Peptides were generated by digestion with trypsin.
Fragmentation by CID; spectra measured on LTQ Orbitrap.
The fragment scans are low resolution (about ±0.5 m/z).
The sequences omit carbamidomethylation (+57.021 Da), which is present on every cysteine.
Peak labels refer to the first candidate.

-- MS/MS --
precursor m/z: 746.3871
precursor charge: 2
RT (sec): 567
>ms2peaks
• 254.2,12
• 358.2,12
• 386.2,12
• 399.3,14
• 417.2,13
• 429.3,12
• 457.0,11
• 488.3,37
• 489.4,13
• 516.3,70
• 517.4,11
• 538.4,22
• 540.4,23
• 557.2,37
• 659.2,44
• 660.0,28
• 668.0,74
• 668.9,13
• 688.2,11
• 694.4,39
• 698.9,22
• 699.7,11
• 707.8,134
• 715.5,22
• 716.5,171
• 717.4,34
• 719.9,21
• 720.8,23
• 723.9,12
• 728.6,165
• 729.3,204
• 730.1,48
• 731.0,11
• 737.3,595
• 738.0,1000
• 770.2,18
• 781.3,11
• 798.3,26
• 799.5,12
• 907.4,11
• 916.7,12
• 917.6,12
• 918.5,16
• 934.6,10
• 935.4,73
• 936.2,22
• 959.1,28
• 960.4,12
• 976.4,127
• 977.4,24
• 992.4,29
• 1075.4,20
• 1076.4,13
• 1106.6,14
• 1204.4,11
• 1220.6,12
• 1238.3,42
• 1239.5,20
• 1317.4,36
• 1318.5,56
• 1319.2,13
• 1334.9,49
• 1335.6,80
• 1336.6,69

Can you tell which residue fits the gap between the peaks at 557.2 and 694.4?
The gap amounts to 137.2; the matching residue is histidine (H) at residue mass 137.1.

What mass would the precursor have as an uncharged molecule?
By the relation M = (m/z − 1.00728) × 2, M is 1490.760 Da.

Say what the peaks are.
557.2,y5
694.4,y6
976.4,y9
538.4,y10++
1335.6,y12
516.3,b4
798.3,b7
935.4,b8
992.4,b9
1318.5,y12-NH3
737.3,prec-H2O++
517.4,b4 M+1
799.5,b7 M+1
936.2,b8 M+1
977.4,y9 M+1
1336.6,y12 M+1

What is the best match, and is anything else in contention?
RPYVPGQHGPNNR (99%)

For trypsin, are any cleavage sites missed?
No, none.